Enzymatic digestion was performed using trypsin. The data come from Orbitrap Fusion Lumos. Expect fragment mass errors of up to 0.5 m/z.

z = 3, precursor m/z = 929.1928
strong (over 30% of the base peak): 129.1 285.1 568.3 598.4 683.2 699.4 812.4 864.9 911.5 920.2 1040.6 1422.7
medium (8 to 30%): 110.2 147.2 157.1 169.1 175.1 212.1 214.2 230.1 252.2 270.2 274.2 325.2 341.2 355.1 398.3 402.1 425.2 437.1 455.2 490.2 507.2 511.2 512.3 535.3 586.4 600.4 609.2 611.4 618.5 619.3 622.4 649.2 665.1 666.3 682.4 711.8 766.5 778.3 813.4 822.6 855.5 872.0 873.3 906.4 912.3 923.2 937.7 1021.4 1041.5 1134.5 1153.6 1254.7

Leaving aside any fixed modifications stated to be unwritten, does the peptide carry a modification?
None.

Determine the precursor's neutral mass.
The value is 2784.557 Da, the product of (m/z − 1.00728) and 3.

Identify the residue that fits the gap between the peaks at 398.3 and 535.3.
The difference is 137.0, which corresponds to histidine (H), residue mass 137.1.

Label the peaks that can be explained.
- 175.1: y1
- 274.2: y2
- 402.1: y3
- 598.4: y5
- 699.4: y6
- 812.4: y7
- 911.5: y8
- 1040.6: y9
- 1153.6: y10
- 1254.7: y11
- 1422.7: y13
- 711.8: y13++
- 285.1: b3
- 398.3: b4
- 535.3: b5
- 649.2: b6
- 325.2: b6++
- 778.3: b7
- 906.4: b8
- 1021.4: b9
- 1134.5: b10
- 568.3: b10++
- 618.5: b11++
- 455.2: b12+++
- 766.5: b14++
- 129.1: a2
- 507.2: a5
- 157.1: b2 or y1-H2O
- 511.2: b9++ or b14+++
- 682.4: b12++ or y6-NH3
- 923.2: precursor-H2O+++
- 110.2: imm(H)
- 813.4: y7 M+1
- 912.3: y8 M+1
- 1041.5: y9 M+1

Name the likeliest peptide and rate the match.
GVQLHNEKDLTKPATLEVITPVQVR
Estimated confidence: firm
Runners-up: n/a

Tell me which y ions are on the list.
y1, y2, y3, y5, y6, y7, y8, y9, y10, y11 and y13.

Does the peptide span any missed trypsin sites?
Count: 1. Location: after K8.